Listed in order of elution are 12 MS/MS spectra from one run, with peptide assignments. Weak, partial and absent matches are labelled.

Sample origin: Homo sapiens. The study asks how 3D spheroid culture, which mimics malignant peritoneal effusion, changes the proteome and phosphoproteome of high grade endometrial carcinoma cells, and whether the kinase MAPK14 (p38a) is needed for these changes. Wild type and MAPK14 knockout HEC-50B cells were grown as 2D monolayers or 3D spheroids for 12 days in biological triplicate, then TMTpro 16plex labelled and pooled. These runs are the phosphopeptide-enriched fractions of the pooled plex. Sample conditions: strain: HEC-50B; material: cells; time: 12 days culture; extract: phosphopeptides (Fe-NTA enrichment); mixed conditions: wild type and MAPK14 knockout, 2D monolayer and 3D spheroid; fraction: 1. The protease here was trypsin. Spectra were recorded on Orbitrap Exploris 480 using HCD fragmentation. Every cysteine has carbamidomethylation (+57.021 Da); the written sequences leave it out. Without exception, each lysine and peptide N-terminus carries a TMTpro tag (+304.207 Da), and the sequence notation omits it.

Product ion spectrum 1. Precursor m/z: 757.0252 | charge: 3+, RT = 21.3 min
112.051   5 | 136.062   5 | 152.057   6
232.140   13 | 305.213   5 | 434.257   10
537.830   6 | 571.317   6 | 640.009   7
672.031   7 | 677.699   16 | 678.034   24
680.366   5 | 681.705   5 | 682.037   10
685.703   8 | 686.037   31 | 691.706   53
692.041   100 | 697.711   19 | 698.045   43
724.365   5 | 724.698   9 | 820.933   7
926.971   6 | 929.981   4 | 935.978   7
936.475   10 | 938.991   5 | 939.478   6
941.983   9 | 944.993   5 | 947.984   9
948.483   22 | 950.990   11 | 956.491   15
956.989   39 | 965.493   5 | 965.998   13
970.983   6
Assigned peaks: y2 +GR at 232.140 | b1 +E at 434.257 | b2 +H at 571.317 | b4++ +AK at 537.830 | b7-H3PO4++ at 680.366 | precursor-H3PO4+++ at 724.365 | cleaved tag at 305.213 | precursor-H3PO4+++ isotope at 724.698
Potential peptides:
* EHAKSES[Phospho]S[Phospho]QREGR: 0.35
* EHAKS[Phospho]ESS[Phospho]QREGR: 0.30
* EHAKS[Phospho]ES[Phospho]SQREGR: 0.25

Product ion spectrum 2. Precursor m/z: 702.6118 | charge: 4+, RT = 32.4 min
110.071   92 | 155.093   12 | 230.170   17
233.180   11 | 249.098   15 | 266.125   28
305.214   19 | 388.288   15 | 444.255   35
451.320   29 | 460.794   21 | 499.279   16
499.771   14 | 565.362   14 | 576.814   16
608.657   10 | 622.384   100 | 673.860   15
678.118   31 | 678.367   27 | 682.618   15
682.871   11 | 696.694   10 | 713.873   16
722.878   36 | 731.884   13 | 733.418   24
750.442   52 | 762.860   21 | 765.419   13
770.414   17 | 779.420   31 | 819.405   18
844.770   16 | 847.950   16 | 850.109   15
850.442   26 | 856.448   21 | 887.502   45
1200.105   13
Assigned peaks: y1 +K at 451.320 | y2 +N at 565.362 | y3 +G at 622.384 | y4 +Q at 750.442 | y5 +H at 887.502 | y5++ at 444.255 | y7++ +HQ at 576.814 | y4-NH3 at 733.418 | y6-NH3++ at 499.771 | b3-H3PO4++ at 460.794 | b8-H3PO4++ at 722.878 | b8-H2O++ at 762.860 | b9-H3PO4++ at 779.420 | b9-H2O++ at 819.405 | b10-H3PO4++ at 847.950 | precursor-H3PO4++++ at 678.118 | int(HQ) at 266.125 | immonium H at 110.071 | cleaved tag at 305.214 | precursor-H3PO4++++ isotope at 678.367
Potential peptides:
* KNS[Phospho]GCGYSIHQHQGNK: 0.90
* KNSGCGYS[Phospho]IHQHQGNK: 0.10

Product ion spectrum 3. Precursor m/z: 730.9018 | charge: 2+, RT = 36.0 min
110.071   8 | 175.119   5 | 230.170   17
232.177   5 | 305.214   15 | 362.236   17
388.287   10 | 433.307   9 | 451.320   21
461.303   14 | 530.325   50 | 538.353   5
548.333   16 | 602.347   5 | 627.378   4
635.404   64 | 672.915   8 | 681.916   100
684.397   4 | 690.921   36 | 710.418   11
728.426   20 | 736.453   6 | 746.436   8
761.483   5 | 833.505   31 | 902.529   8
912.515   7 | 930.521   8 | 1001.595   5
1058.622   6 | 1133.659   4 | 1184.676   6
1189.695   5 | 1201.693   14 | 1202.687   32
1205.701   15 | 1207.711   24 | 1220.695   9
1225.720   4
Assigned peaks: y1 +K at 451.320 | y2 +S at 538.353 | y3 +P at 635.404 | y4 +T at 736.453 | y5 +P at 833.505 | b1 +G at 362.236 | b2 +V at 461.303 | y6-H3PO4 at 902.529 | y7-H3PO4 at 1001.595 | b3-H3PO4 at 530.325 | b4-H3PO4 at 627.378 | b5-H3PO4 at 728.426 | b7-H3PO4 at 912.515 | a2 at 433.307 | precursor-H3PO4++ at 681.916 | cleaved tag at 305.214
Potential peptides:
* GVS[Phospho]PTPSK: 0.99

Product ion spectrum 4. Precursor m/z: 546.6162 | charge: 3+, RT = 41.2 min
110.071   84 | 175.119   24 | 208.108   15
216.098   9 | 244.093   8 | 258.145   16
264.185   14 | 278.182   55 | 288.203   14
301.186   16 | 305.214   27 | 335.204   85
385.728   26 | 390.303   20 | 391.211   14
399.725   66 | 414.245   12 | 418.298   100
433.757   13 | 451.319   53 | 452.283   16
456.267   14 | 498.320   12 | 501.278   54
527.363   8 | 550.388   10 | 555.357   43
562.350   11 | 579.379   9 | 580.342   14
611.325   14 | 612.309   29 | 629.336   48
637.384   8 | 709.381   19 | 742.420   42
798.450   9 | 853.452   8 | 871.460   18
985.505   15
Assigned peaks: y1 +R at 175.119 | y2 +L at 288.203 | b1 +L at 418.298 | b2 +H at 555.357 | b2++ at 278.182 | b3++ +N at 335.204 | b4 +E at 798.450 | b4++ at 399.725 | b5++ +L at 456.267 | y4-H3PO4 at 414.245 | y5-H3PO4 at 501.278 | y6-H3PO4 at 629.336 | y7-H3PO4 at 742.420 | y8-H3PO4 at 871.460 | y9-H3PO4 at 985.505 | b4-NH3++ at 391.211 | a1 at 390.303 | a2 at 527.363 | int(QS) at 216.098 | int(NE) at 244.093 | immonium H at 110.071 | cleaved tag at 305.214
Potential peptides:
* LHNELQSGS[Phospho]LR: 0.95
* LHNELQS[Phospho]GSLR: 0.05

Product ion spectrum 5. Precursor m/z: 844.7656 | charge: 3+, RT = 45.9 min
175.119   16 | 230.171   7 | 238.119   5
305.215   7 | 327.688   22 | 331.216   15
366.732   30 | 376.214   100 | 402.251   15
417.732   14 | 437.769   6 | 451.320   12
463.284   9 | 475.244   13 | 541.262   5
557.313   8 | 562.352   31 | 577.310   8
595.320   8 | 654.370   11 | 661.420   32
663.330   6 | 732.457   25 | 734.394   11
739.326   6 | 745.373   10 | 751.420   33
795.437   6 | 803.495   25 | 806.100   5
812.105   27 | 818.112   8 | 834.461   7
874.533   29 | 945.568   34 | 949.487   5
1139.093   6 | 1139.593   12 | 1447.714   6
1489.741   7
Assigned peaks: y1 +R at 175.119 | y4 +PER at 557.313 | y5 +P at 654.370 | y5++ at 327.688 | y6 +P at 751.420 | y6++ at 376.214 | b2 +SA at 463.284 | b3 +V at 562.352 | b4 +V at 661.420 | b5 +A at 732.457 | b6 +A at 803.495 | b7 +A at 874.533 | b8 +A at 945.568 | y6-NH3 at 734.394 | y7-H3PO4 at 834.461 | y7-H3PO4++ at 417.732 | y8-H3PO4 at 949.487 | y8-H3PO4++ at 475.244 | y14-H3PO4 at 1489.741 | y14-H3PO4++ at 745.373 | precursor-H3PO4+++ at 812.105 | int(PASVAD) at 541.262 | int(PPPER) at 577.310 | cleaved tag at 305.215
Potential peptides:
* SAVVAAAAPASVADDT[Phospho]PPPERR: 0.99

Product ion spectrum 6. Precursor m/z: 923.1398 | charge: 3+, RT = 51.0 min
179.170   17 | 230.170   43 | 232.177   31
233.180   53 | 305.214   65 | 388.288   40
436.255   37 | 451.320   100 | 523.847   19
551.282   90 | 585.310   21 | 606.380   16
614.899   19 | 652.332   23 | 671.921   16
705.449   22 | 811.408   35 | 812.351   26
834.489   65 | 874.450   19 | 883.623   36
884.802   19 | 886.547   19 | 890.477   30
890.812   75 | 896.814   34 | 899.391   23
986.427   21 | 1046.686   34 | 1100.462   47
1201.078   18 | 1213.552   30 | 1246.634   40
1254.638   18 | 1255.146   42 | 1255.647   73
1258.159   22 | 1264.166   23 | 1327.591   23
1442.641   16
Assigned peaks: y1 +K at 451.320 | y2 +K at 883.623 | y3 +Y at 1046.686 | y3++ at 523.847 | b1 +M at 436.255 | b2 +D at 551.282 | b3 +T at 652.332 | b5 +CS at 899.391 | b6 +S at 986.427 | b7 +N at 1100.462 | b8 +L at 1213.552 | b9 +N at 1327.591 | y5-H3PO4++ at 614.899 | y6-H3PO4++ at 671.921 | precursor-H3PO4+++ at 890.477 | cleaved tag at 305.214 | precursor-H3PO4+++ isotope at 890.812
Potential peptides:
* MDTCSSNLNNS[Phospho]IYKK: 0.99

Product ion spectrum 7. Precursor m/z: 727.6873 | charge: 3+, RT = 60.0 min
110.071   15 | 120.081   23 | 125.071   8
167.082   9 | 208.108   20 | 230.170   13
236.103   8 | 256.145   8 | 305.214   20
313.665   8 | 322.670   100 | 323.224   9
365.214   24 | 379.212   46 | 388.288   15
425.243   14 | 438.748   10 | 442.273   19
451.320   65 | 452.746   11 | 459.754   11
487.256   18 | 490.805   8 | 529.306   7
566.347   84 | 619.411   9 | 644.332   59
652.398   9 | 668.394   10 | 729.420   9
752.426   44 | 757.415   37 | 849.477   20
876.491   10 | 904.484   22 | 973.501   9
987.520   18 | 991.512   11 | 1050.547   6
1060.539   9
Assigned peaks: y1 +K at 451.320 | y2 +D at 566.347 | y3 +W at 752.426 | y4 +P at 849.477 | y4++ at 425.243 | b1 +H at 442.273 | b2 +S at 529.306 | b3 +D at 644.332 | b3++ at 322.670 | b4 +L at 757.415 | b4++ at 379.212 | b5 +F at 904.484 | b5++ at 452.746 | b6 +S at 991.512 | y5-H3PO4++ at 459.754 | b3-H2O++ at 313.665 | b6-H2O at 973.501 | b6-H2O++ at 487.256 | b7-H2O at 1060.539 | a4 at 729.420 | a5 at 876.491 | immonium H at 110.071 | immonium F at 120.081 | cleaved tag at 305.214
Potential peptides:
* HSDLFSSSS[Phospho]PWDK: 0.70
* HSDLFS[Phospho]SSSPWDK: 0.15
* HSDLFSS[Phospho]SSPWDK: 0.10
* HSDLFSSS[Phospho]SPWDK: 0.05

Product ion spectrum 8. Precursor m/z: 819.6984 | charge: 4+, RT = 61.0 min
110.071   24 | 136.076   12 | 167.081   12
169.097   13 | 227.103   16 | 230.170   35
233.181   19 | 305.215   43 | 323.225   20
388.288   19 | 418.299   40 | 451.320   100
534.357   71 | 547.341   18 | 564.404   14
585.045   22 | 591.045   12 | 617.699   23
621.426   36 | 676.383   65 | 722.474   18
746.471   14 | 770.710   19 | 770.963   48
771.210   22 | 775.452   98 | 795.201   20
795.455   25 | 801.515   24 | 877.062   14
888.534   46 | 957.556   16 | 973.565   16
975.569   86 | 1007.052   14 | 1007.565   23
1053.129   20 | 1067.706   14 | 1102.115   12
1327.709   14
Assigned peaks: y1 +K at 451.320 | y4 +PSK at 1067.706 | y4++ at 534.357 | y8+++ at 617.699 | b1 +I at 418.299 | b2 +E at 547.341 | b3 +E at 676.383 | b4 +V at 775.452 | b5 +L at 888.534 | b6 +S at 975.569 | y8-H3PO4++ at 877.062 | y12-H3PO4++ at 1102.115 | b6-H2O at 957.556 | b10-H3PO4 at 1327.709 | precursor-H3PO4++++ at 795.201 | int(PE) at 227.103 | cleaved tag at 305.215 | precursor-H3PO4++++ isotope at 795.455
Potential peptides:
* IEEVLSPEGS[Phospho]PSKS[Phospho]PSKK: 0.85
* IEEVLSPEGS[Phospho]PS[Phospho]KSPSKK: 0.15

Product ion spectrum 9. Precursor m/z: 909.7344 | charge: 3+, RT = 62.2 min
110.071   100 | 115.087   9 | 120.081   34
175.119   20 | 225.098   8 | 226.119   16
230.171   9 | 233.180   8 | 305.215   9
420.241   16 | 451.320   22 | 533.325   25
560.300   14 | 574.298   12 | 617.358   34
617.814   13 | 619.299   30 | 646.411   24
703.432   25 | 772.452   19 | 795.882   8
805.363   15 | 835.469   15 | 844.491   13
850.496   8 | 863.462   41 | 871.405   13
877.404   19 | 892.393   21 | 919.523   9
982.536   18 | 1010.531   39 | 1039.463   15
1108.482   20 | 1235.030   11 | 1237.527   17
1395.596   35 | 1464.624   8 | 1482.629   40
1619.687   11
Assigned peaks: y1 +R at 175.119 | y5 at 619.299 | y7 +GE at 805.363 | y8 +S at 892.393 | y9 +F at 1039.463 | b1 +D at 420.241 | b2 +L at 533.325 | b3 +L at 646.411 | b4 +G at 703.432 | b5 +C at 863.462 | b6 +F at 1010.531 | b7++ +H at 574.298 | b8++ +S at 617.814 | y10-H3PO4 at 1108.482 | y11-H3PO4 at 1237.527 | y13-H3PO4 at 1395.596 | y14-H3PO4 at 1482.629 | y15-H3PO4 at 1619.687 | b12-H3PO4++ at 795.882 | a5 at 835.469 | a6 at 982.536 | int(HS) at 225.098 | immonium H at 110.071 | immonium F at 120.081 | cleaved tag at 305.215
Potential peptides:
* DLLGCFHSGTES[Phospho]FSGEGCQVR: 0.98

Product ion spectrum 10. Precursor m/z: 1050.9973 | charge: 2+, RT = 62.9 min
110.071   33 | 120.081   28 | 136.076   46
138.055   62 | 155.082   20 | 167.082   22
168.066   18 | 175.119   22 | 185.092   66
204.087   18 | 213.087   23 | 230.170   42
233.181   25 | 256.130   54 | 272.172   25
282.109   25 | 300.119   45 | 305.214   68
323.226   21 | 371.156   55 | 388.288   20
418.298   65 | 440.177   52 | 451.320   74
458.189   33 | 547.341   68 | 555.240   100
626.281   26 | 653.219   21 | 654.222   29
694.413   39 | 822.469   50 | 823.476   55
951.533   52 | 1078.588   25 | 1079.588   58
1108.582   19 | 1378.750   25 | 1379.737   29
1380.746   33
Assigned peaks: y6 at 653.219 | b1 +L at 418.298 | b2 +E at 547.341 | b3 +F at 694.413 | b4 +Q at 822.469 | b6 +QQ at 1078.588 | y2-H3PO4 at 185.092 | y3-H3PO4 at 256.130 | y4-H3PO4 at 371.156 | y5-H3PO4 at 458.189 | y6-H3PO4 at 555.240 | y7-H3PO4 at 626.281 | int(PSD-H2O) at 282.109 | int(PSD) at 300.119 | immonium F at 120.081 | cleaved tag at 305.214
Potential peptides:
* LEFQQQLGEAPSDAS[Phospho]P: 0.99

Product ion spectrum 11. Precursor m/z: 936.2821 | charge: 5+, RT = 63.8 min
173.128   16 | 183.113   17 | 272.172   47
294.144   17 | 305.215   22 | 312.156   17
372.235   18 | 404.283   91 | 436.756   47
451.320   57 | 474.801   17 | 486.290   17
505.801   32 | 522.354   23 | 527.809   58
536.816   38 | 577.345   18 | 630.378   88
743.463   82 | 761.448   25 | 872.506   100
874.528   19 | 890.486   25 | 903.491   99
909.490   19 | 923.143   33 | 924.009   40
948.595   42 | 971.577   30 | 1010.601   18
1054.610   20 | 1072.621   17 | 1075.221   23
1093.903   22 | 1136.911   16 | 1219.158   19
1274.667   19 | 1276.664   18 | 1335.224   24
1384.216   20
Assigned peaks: y2 +PR at 272.172 | y5 +PFK at 948.595 | y5++ at 474.801 | y14++ at 924.009 | y22++ at 1384.216 | y22+++ at 923.143 | b1 +V at 404.283 | b3 +PE at 630.378 | b4 +I at 743.463 | b5 +E at 872.506 | b6 +V at 971.577 | b7 +T at 1072.621 | y22-H3PO4++ at 1335.224 | b7-H2O at 1054.610 | cleaved tag at 305.215
Potential peptides:
* VPEIEVTVEGPNNNNPQTSAVRT[Phospho]PTQTNGSNVPFKPR: 0.60
* VPEIEVTVEGPNNNNPQTS[Phospho]AVRTPTQTNGSNVPFKPR: 0.10
* VPEIEVTVEGPNNNNPQTSAVRTPTQTNGS[Phospho]NVPFKPR: 0.05
* VPEIEVTVEGPNNNNPQT[Phospho]SAVRTPTQTNGSNVPFKPR: 0.05
* other: 0.20

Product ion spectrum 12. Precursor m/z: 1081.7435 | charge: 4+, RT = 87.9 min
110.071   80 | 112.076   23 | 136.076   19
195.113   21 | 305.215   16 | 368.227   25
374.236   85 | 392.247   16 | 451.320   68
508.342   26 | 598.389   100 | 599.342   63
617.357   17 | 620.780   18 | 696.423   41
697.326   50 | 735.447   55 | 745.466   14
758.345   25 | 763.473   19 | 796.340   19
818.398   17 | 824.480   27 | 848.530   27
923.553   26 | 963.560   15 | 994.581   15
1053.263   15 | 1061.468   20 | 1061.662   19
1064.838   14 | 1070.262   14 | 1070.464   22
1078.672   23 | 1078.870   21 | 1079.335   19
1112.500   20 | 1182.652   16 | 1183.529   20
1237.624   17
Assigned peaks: y1 +K at 451.320 | y2 +F at 598.389 | y3 +H at 735.447 | y3++ at 368.227 | y4 +L at 848.530 | y5 +D at 963.560 | y7 +NC at 1237.624 | b3 +S[Phospho]PQ at 697.326 | b3-H3PO4 at 599.342 | int(PP) at 195.113 | immonium H at 110.071 | immonium Y at 136.076 | cleaved tag at 305.215
Potential peptides:
* S[Phospho]PQPPVEEEDEHFDDTVVCLDTYNCDLHFK: 0.60
* other: 0.40